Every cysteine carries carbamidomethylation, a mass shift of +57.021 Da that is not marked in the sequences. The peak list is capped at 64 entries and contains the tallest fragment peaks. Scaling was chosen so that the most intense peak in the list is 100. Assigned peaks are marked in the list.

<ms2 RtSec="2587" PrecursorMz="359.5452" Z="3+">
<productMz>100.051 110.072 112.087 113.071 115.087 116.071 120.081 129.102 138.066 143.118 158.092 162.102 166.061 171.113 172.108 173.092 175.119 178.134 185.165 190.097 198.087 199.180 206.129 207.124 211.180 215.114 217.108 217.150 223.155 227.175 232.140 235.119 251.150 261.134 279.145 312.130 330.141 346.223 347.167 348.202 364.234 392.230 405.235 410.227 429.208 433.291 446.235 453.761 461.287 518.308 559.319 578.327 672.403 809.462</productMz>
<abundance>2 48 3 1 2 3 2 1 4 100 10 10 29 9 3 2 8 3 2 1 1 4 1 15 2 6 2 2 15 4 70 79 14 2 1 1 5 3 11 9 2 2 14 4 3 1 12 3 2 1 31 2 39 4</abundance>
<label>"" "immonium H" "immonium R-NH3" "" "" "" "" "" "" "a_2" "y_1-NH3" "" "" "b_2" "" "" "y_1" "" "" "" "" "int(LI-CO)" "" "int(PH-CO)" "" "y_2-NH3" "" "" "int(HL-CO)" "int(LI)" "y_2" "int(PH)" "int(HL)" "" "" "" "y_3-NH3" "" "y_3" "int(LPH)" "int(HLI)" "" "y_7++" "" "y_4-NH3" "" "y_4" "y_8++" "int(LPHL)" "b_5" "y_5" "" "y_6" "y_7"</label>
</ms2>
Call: GLPHLIVDGR (99%)
Calculated mass: 1075.6138 Da
Precursor error: -0.1 ppm
Cleavages seen: 8 of 9
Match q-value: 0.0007
Source protein: Photosystem I reaction center subunit III (psaF, P31083)
Measured neutral mass: 1075.614 Da
Termini: one end was not made by the enzyme
Order not fixed by the main ion series: G1-L2

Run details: Sample organism: Synechococcus elongatus PCC 7942 = FACHB-805. Experimental condition: strain: PCC 7942; material: isolated thylakoid membranes; genotype: wild type; medium: BG11; treatment: growth light (40 µmol photons m-2 s-1); time: 14 days. The proteins were cleaved with trypsin. MS/MS acquired on Q Exactive.